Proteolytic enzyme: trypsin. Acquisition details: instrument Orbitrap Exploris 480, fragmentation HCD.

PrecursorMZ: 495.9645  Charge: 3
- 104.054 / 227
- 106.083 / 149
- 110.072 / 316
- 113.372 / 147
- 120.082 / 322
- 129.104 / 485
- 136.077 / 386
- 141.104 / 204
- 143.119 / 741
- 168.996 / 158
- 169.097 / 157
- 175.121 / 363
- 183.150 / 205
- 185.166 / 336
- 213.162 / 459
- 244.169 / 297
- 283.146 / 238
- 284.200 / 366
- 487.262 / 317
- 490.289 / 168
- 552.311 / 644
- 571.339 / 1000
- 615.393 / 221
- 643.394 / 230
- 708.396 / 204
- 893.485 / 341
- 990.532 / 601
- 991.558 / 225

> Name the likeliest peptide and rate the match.
GLLVLPANHPLWR, probability 99%

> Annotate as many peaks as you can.
Imm-H: 110.072
PA-CO internal: 141.104
a(2): 143.119
PA internal: 169.097
y(1): 175.121
LV-CO internal: 185.166
LV internal: 213.162
b(3): 284.200
y(8)-NH3++: 487.262
precursor-NH3+++: 490.289
y(9)++: 552.311
y(4): 571.339
y(5): 708.396
y(7): 893.485
y(8): 990.532

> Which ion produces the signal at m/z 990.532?
The ion y(8) gives the peak at m/z 990.532; it corresponds to the last 8 residues (PANHPLWR), charge 1+.